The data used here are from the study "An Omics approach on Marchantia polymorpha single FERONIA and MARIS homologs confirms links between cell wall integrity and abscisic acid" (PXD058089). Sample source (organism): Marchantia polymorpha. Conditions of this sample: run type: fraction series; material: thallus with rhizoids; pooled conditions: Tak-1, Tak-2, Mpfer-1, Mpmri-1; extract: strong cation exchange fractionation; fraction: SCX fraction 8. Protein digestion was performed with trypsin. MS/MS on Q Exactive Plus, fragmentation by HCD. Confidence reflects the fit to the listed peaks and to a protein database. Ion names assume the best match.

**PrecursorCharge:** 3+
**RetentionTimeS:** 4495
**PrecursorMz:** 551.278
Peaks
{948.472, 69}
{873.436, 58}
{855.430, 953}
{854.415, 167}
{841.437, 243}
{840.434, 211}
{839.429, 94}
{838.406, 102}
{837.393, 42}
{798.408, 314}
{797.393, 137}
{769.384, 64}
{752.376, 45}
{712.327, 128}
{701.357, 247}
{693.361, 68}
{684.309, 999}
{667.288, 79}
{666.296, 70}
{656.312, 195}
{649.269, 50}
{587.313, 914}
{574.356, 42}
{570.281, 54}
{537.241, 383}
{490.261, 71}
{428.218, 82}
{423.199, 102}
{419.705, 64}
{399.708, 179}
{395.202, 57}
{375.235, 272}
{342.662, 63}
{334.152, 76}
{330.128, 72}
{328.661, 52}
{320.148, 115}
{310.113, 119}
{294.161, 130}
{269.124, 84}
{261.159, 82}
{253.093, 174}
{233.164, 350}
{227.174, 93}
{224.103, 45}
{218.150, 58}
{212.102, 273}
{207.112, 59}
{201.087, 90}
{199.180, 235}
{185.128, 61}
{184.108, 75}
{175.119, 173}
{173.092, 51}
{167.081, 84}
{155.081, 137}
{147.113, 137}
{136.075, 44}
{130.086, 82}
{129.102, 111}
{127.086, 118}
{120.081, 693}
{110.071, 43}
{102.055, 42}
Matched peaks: 110.07: H immonium | 120.08: F immonium | 127.09: internal-GP-CO | 155.08: internal-GP | 175.12: y1 | 212.10: b4++ | 233.16: internal-FI-CO | 253.09: b2 | 261.16: internal-FI | 269.12: b5++ | 294.16: y5++ | 310.11: b3 | 342.66: b6++ | 375.24: y3 | 395.20: a4 | 399.71: y7++ | 419.71: y8-NH3++ | 423.20: b4 | 428.22: y8++ | 490.26: y4 | 537.24: b5 | 587.31: y5 | 656.31: a6 | 666.30: b6-H2O | 667.29: b6-NH3 | 684.31: b6 | 701.36: y6 | 797.39: b7 | 798.41: y7 | 837.39: b8-NH3 | 838.41: y8-NH3 | 854.42: b8 | 855.43: y8
Putative peptide: DHGLNFIGPNPDSIR
Estimated probability: 0.99
Modified residues: none
Matched intensity: 74%
Bonds covered: 12 of 14
Taxon: Marchantia polymorpha